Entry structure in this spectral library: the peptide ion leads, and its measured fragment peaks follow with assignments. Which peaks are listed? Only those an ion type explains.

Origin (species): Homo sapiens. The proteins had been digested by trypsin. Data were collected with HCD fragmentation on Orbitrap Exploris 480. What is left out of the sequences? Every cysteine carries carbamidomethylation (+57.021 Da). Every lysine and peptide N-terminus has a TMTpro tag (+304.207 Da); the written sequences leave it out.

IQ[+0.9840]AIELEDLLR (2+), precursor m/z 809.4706
175.118 81 y1
288.203 20 y2
305.214 47 cleaved tag
358.159 11 int LED
390.303 23 a1
401.286 100 y3
418.298 42 b1
516.312 18 y4
547.340 21 b2
618.376 35 b3
731.460 32 b4
758.441 27 y6
860.503 59 b5
887.483 12 y7
1000.565 12 y8
1071.602 28 y9
1200.644 39 y10
1217.657 24 b8
Reliability: 0.99

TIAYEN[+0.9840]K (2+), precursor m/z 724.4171
136.075 9 imm. Y
305.214 44 cleaved tag
406.261 46 b1
451.319 100 y1
519.346 22 b2
566.345 26 y2
590.382 44 b3
695.388 19 y3
753.443 20 b4
858.450 32 y4
882.488 26 b5
929.488 32 y5
997.514 31 b6
1042.571 20 y6
Reliability: 0.99